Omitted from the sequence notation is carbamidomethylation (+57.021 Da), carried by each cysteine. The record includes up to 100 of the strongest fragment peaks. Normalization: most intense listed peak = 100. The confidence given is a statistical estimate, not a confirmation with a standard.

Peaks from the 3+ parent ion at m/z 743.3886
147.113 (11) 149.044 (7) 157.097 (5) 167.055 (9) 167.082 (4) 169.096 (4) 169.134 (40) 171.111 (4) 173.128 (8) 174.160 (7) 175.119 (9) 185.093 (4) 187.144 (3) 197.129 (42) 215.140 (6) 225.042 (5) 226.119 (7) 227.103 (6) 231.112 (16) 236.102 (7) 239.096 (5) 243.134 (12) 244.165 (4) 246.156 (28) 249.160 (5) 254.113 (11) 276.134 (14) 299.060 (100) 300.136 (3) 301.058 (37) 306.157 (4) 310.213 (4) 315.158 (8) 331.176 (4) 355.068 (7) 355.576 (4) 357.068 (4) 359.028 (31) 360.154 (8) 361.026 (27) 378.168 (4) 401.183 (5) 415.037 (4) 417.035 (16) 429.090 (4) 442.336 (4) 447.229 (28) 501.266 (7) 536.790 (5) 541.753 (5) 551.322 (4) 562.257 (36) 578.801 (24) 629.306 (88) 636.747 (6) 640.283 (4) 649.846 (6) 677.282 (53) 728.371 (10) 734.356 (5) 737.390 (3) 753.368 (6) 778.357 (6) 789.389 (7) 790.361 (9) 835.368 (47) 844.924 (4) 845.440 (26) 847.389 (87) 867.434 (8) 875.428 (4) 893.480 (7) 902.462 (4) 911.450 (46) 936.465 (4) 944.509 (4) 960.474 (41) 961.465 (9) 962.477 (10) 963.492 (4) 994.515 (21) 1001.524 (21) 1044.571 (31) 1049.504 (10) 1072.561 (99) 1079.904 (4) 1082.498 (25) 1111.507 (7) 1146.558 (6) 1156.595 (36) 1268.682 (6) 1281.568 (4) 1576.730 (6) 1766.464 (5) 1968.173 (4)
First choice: IMREAMLVGAPVIGLN(+0.98)DSGGAR
Est. probability: 0.99
Modified residues: deamidation on N16
Chemical formula: C94H162N28O30S2
Error: -0.6 ppm
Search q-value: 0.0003
Species: Caenorhabditis elegans
Fragment matches:
1072.56 b10
847.39 y9
677.28 y7
960.47 y10
562.26 y6
1156.60 y12
1044.57 a10
246.16 y2
447.23 y5
845.44 b7
578.80 y12²⁺
1001.52 b9
175.12 y1
790.36 y8
226.12 int. GAP
501.27 b9²⁺
1268.68 b12
536.79 b10²⁺
310.21 int. PVI
963.49 b19²⁺
944.51 b8
737.39 p-H2O³⁺

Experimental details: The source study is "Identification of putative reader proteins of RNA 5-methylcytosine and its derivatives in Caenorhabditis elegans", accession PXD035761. Species of origin: Caenorhabditis elegans. Sample conditions: material: whole worm lysate, RNA bait pulldown; time: gravid adult; medium: NGM plates with E. coli HB101. Digested with trypsin. Spectra were acquired on Q Exactive. Fragment m/z values are singly charged equivalents where a charge could be assigned, and as recorded otherwise.